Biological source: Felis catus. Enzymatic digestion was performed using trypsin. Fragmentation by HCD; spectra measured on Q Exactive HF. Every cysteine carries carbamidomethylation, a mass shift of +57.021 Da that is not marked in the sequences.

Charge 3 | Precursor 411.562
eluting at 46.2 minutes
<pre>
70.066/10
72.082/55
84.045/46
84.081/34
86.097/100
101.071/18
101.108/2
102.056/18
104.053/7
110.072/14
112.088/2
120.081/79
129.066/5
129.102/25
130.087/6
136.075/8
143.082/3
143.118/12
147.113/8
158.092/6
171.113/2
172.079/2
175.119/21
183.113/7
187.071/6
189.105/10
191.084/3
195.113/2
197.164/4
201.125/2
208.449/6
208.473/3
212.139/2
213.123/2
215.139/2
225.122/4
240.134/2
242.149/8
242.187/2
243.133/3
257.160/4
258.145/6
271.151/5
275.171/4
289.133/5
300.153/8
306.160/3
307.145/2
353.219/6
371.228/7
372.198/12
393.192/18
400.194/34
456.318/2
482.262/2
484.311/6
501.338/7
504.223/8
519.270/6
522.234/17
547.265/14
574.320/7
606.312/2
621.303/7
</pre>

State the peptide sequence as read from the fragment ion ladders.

The precursor sits at m/z 411.562 with charge 3+, so the neutral mass is 1231.664 Da.

Reading the y ions from the C-terminus, with water plus a proton (19.018) as the start:
y1 175.119: +156.101 = R
y2 306.160: +131.041 = M
y3 393.192: +87.032 = S
y4 522.234: +129.042 = E
y5 621.303: +99.069 = V
Subtract the last y ion from the whole peptide (MH+): 611.37 = an unassigned stretch

From a start of one proton (1.007), the b ions read from the N-terminal end:
b2 242.187: +241.180 = possibly K + L/I (order not shown)
b3 371.228: +129.041 = E
b4 484.311: +113.083 = L/I

The complement of y 621.303 lies 128.06 from b 484.311: Q

Partial sequence: {241.180}ELQVESMR. Leu and Ile weigh the same, so both are written L.

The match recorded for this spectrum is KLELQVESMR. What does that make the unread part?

241.180: KL, 241.179 by calculation
The whole peptide comes to 1231.659 Da, against 1231.664 measured.

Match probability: 0.99
Peak assignments: {"immonium L/I": 86.10, "immonium V": 72.08, "immonium E-H2O": 84.05, "immonium K-NH3": 84.08, "y1": 175.12, "immonium E": 102.06, "immonium Q": 101.07, "y3": 393.19, "y4": 522.23, "y4-H2O": 504.22, "immonium M": 104.05, "b3": 371.23, "y5": 621.30, "b3-H2O": 353.22, "b4": 484.31, "y1-NH3": 158.09, "y2-NH3": 289.13, "y2": 306.16, "immonium R-NH3": 112.09, "b2": 242.19, "a1": 101.11, "a4": 456.32}